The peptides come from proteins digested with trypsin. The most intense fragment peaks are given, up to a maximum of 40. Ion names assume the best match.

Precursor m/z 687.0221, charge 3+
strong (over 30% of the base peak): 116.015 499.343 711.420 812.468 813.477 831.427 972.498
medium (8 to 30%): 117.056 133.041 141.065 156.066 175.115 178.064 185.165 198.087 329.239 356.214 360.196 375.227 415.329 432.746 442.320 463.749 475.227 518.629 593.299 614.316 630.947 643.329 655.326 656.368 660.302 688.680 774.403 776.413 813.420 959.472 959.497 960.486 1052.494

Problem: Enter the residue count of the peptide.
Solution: Peptide length = 17 residues.

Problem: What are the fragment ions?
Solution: 133.041 [Imm-C(cam)], 329.239 [b1], 360.196 [y3], 442.320 [b2], 475.227 [y4], 499.343 [b3], 711.420 [b5], 774.403 [y7], 812.468 [b6], 813.420 [y8-H2O], 831.427 [y8], 959.497 [y9], 972.498 [b7]

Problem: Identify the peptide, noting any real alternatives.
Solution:
#1 [TMT6plex]-VLGPDTC[Carbamidomethyl]QQGSLVDGQR | 99%

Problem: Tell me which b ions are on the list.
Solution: b1, b2, b3, b5, b6 and b7.

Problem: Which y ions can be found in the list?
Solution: y3, y4, y7, y8 and y9.

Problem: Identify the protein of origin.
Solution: Alanyl-tRNA synthetase (HaLaN_25594, A0A6A0A3N8, Haematococcus lacustris), residues 96 to 112.

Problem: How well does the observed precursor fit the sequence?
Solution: Calculation gives m/z 687.0195, hence an error of +3.8 ppm.